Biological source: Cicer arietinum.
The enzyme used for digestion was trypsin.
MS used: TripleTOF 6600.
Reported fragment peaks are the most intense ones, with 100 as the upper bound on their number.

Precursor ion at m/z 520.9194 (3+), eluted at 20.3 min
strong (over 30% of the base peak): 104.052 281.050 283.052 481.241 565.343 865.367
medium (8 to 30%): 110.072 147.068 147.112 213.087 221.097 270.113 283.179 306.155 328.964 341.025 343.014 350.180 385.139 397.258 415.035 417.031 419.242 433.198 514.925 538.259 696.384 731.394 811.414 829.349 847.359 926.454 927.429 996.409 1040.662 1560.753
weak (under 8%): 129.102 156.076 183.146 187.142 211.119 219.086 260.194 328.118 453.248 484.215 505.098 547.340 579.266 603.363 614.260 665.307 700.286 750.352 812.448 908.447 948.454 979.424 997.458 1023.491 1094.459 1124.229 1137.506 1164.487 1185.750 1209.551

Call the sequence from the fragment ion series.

Neutral mass 1559.736 Da (precursor m/z 520.9194, 3+).

We read the y series from the C-terminus, starting from water plus a proton (19.018):
y1 147.112: +128.094 = K
y2 260.194: +113.082 = L/I
y3 397.258: +137.064 = H
y5 565.343: +168.085 = a gap that fits A + P (order open)
y6 696.384: +131.041 = M
y7 811.414: +115.030 = D
y8 926.454: +115.040 = D
y9 1023.491: +97.037 = P
y? 1209.551: +186.060 = a gap that fits W, or A + D, or E + G (order open)
End of the y ladder to MH+: 351.19 = a stretch that the mass alone does not identify

Reading the b ions from the N-terminus, with a proton (1.007) as the start:
b? 481.241: +480.234 = a stretch that the mass alone does not identify
b? 538.259: +57.018 = G
b? 750.352: +212.093 = a gap that fits D + P (order open)
b? 865.367: +115.015 = D
b? 996.409: +131.042 = M
b? 1164.487: +168.078 = a gap that fits A + P (order open)
Whole peptide (MH+, less water) minus the last b ion: 378.25 = a stretch that the mass alone does not identify

Given the precursor mass, the b ion at 481.241 and the y ion at 1209.551 break bonds that are 129.04 apart: E

These singly charged ions give only part of the sequence: <351.19>EGPDDM<168.078>HLK. Any L could be I.

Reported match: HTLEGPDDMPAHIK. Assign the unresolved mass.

351.19: HTL, 351.191 by calculation
168.078: PA, 168.090 by calculation
Its calculated mass is 1559.740 Da, and the precursor gives 1559.736.

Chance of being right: 99%
Interpreted peaks:
147.112	y1
260.194	y2
397.258	y3
565.343	y5
283.179	y5²⁺
696.384	y6
811.414	y7
926.454	y8
1023.491	y9
1209.551	y11
481.241	b4
538.259	b5
750.352	b7
865.367	b8
996.409	b9
1164.487	b11
129.102	y1-H2O
847.359	b8-H2O
211.119	a2
453.248	a4
514.925	parent-H2O³⁺
1560.753	parent
213.087	internal PD
306.155	internal PAH
419.242	internal PAHI
104.052	imm. M
110.072	imm. H